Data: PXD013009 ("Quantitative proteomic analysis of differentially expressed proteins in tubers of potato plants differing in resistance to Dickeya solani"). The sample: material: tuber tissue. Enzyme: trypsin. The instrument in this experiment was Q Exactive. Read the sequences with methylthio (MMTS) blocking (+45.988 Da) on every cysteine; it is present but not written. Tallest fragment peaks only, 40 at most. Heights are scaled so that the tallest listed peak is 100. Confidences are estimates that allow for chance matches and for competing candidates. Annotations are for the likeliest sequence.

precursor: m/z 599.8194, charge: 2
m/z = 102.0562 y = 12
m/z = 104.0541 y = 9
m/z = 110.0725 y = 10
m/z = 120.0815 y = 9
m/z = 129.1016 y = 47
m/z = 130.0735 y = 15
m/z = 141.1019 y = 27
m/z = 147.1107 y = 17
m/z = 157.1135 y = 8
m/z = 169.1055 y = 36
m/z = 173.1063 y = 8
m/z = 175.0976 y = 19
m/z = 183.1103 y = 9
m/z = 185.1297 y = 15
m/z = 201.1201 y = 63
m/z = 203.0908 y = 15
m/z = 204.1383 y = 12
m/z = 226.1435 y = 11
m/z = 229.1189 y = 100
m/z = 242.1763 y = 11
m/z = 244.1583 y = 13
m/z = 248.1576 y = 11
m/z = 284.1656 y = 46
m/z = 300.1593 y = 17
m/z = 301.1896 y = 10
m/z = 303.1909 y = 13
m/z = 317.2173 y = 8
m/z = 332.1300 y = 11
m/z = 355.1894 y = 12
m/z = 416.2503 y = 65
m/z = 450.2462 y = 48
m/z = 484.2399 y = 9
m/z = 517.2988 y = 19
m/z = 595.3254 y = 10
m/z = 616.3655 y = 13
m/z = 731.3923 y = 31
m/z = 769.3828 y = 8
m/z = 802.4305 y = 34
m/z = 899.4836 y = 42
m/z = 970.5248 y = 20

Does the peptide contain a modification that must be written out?
Modifications to report: none.

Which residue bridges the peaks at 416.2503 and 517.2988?
Measured gap 101.0485 versus residue mass 101.0477: a match to threonine (T).

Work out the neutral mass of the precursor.
Result 1197.624 Da; calc: (m/z − 1.00728) × 2.

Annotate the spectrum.
m/z 147.1107: y1 +K
m/z 248.1576: y2 +T
m/z 416.2503: y4 +PA
m/z 517.2988: y5 +T
m/z 616.3655: y6 +V
m/z 731.3923: y7 +D
m/z 802.4305: y8 +A
m/z 899.4836: y9 +P
m/z 450.2462: y9++
m/z 970.5248: y10 +A
m/z 229.1189: b2 +VE
m/z 300.1593: b3 +A
m/z 129.1016: y1-H2O
m/z 301.1896: y3-H2O
m/z 201.1201: a2
m/z 484.2399: int PADVT
m/z 102.0562: immonium E

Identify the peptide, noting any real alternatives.
VEAPADVTPATK
Confidence: near certain, 99%
Alternatives: none in contention